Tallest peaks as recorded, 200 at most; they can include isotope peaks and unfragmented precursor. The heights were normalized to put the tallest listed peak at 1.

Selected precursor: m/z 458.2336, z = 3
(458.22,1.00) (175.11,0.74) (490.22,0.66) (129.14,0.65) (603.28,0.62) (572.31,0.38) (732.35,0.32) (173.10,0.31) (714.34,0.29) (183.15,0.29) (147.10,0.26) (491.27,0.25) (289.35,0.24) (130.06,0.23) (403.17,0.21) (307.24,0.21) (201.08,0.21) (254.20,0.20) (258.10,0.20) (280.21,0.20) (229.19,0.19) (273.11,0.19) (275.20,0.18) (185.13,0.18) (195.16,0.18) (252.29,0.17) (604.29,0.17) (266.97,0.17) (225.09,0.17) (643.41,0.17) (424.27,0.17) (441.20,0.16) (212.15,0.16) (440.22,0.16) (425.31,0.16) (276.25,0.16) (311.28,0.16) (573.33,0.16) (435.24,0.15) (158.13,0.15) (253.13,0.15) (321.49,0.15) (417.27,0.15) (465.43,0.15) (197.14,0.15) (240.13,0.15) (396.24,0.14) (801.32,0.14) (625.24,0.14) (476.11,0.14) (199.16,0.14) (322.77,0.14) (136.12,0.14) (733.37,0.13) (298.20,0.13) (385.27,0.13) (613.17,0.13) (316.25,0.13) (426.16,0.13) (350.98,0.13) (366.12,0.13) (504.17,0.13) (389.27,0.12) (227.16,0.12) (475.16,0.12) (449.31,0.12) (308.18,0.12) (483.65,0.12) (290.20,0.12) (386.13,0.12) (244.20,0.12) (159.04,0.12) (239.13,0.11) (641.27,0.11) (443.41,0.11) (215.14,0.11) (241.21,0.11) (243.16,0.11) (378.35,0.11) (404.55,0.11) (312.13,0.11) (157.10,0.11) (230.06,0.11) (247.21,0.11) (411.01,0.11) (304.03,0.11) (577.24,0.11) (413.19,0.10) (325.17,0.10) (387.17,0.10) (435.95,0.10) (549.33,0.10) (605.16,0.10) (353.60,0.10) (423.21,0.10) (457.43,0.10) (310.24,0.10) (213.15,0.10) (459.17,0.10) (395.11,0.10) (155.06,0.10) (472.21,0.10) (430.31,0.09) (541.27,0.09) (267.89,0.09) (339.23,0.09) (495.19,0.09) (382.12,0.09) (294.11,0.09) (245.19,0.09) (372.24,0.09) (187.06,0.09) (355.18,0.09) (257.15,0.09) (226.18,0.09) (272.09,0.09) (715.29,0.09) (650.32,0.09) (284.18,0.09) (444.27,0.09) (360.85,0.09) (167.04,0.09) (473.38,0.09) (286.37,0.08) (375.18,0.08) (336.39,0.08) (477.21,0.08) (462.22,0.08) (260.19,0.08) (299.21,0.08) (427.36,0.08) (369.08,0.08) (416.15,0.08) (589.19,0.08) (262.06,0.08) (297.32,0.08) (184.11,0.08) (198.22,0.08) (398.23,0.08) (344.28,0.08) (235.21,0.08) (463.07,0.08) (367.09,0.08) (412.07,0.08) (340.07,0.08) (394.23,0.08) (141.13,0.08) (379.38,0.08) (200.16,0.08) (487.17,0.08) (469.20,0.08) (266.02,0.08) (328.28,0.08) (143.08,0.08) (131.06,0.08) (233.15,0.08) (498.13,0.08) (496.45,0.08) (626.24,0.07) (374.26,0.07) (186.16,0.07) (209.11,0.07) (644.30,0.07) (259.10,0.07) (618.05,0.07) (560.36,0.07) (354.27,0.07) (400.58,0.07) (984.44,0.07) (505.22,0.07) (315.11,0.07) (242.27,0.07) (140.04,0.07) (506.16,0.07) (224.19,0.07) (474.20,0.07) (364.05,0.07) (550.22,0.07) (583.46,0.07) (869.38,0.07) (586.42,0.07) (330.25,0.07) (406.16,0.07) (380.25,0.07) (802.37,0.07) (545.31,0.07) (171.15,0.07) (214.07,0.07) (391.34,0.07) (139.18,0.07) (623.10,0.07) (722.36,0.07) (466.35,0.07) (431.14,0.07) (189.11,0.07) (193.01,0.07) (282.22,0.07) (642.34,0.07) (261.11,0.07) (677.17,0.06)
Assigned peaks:
mz,ion
175.11,y1 +R
403.17,y3 +LD
490.22,y4 +S
603.28,y5 +L
732.35,y6 +E
869.38,y7 +H
984.44,y8 +D
389.27,b3 +M(ox)KL
504.17,b4 +D
641.27,b5 +H
491.27,y4 M+1
604.29,y5 M+1
733.37,y6 M+1
Peptide matches:
* M(ox)KLDHELSLDR	almost certain, 99%
Mods: oxidation on M1
Formula: C57H97N17O20S
Theoretical neutral mass: 1371.6816 Da
Share of listed intensity explained: 14%
Bond coverage: 7 of 10
Species: Mus musculus
Measured neutral mass: 1371.679 Da
Residues the ladder does not order: M1-L3, L9-D10

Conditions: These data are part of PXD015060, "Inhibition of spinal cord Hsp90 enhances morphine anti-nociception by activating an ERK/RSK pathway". The sample comes from Mus musculus. Spinal cord lysates (100 µg) separated by 10% SDS-PAGE, Coomassie stained, each lane cut into six slices, in-gel trypsin digestion, C18 desalting; LC-MS/MS on Orbitrap Fusion Lumos. Recorded for this sample: material: spinal cord lysate; extract: SDS-PAGE gel slice, in-gel trypsin digest. The mass spectrometer used for acquisition was Orbitrap Fusion Lumos. Expect fragment mass errors of up to 0.5 m/z.